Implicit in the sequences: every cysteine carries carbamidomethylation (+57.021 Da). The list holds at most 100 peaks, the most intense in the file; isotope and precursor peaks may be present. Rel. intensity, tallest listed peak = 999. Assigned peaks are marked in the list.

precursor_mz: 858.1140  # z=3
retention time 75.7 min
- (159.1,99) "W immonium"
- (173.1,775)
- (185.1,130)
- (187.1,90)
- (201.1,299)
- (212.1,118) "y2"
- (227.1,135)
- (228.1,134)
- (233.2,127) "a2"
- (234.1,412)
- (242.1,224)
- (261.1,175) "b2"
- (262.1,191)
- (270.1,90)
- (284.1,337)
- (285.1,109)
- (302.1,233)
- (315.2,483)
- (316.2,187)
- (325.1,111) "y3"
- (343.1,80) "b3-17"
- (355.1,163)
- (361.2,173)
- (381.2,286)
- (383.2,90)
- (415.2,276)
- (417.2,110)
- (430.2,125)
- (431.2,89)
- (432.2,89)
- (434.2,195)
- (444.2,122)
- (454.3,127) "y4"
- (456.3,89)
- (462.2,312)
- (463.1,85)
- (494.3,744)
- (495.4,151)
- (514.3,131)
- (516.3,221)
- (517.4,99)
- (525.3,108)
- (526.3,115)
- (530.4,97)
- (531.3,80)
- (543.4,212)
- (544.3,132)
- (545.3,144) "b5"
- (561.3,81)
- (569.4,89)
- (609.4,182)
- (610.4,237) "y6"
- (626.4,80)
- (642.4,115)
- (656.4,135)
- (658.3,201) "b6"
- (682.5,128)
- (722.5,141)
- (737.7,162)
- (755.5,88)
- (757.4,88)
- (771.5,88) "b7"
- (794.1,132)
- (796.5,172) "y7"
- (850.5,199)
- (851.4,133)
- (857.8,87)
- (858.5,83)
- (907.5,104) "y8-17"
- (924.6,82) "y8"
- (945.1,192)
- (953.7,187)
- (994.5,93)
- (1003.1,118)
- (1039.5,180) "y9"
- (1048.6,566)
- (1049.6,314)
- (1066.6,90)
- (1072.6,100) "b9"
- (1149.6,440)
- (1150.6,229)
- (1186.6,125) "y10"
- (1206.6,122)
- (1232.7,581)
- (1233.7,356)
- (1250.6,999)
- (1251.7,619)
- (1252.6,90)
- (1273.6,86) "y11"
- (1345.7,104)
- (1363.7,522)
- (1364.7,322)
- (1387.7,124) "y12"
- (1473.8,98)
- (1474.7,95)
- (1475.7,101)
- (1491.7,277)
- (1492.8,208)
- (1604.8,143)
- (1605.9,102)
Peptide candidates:
- IFVQGIIWDINSFDQWGVELGK[Label:13C(6)15N(2)]	0.90
Molecular formula: C116[13C]6H178N26[15N]2O33
Calculated mass: 2571.3253 Da
Matched intensity: 13%
Bond coverage: 15 of 21
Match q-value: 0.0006
Taxon: Homo sapiens
Neutral mass: 2571.320 Da
Stretches of unproven order: I1-F2, V3-G5, W8-D9, G17-V18, G21-K22

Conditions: Origin (species): Homo sapiens. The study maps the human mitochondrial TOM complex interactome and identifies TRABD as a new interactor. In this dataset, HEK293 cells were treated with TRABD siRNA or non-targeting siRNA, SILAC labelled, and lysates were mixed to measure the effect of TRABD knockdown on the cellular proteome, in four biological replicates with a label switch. Conditions of this sample: strain: HEK293 Flp-In T-REx; material: whole cell lysate; medium: SILAC DMEM high glucose with 10% dialyzed FBS; time: 72 h after siRNA transfection; silac mix: TRABD siRNA versus non-targeting siRNA. Digestion of the proteins employed trypsin. The mass spectrometer used was Orbitrap Ascend, with HCD as the fragmentation method. Fragment masses are of low resolution, good to about 0.5 m/z.